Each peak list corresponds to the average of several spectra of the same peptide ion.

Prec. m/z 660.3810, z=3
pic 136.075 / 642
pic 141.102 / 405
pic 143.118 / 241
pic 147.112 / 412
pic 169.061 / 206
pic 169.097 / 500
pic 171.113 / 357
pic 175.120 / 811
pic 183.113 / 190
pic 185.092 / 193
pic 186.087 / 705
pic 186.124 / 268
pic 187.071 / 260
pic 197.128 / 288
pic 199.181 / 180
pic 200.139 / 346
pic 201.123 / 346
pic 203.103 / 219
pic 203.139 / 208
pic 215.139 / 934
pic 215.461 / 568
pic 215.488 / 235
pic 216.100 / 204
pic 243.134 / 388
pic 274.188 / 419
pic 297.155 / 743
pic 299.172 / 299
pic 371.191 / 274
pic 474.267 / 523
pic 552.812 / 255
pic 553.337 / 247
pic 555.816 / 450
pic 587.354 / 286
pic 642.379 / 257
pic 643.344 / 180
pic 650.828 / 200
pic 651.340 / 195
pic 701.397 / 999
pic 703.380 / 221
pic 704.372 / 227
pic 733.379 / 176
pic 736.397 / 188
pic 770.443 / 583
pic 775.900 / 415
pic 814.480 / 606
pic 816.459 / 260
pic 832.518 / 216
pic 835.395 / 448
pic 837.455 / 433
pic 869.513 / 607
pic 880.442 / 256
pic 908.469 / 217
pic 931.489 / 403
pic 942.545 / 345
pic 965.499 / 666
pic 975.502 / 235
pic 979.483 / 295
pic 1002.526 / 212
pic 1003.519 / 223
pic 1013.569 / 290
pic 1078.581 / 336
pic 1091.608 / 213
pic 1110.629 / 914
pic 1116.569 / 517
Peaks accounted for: y(1) (175.120), y(2) (274.188), y(4) (474.267), y(5) (587.354), y(6) (701.397), y(7) (814.480), y(8) (942.545), y(9) (1013.569), y(10) (1110.629), y(10) 2+ (555.816), b(6) (642.379), b(8) (770.443), b(9) (869.513), internal PAQ (297.155), internal NIA (299.172), internal ADIA (371.191)
ID: K[+15.9949]VVADIAGVPAQINIAEVR
Est. probability: 99%
Other candidates: none found
Molecular formula: C87H151N25O27
Share of listed intensity explained: 35%
Taxon: Escherichia coli
Residues the ladder does not order: K1-I6, A7-G8, A16-E17

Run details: The biological source of the sample is Escherichia coli. Tandem mass spectra were obtained by HCD.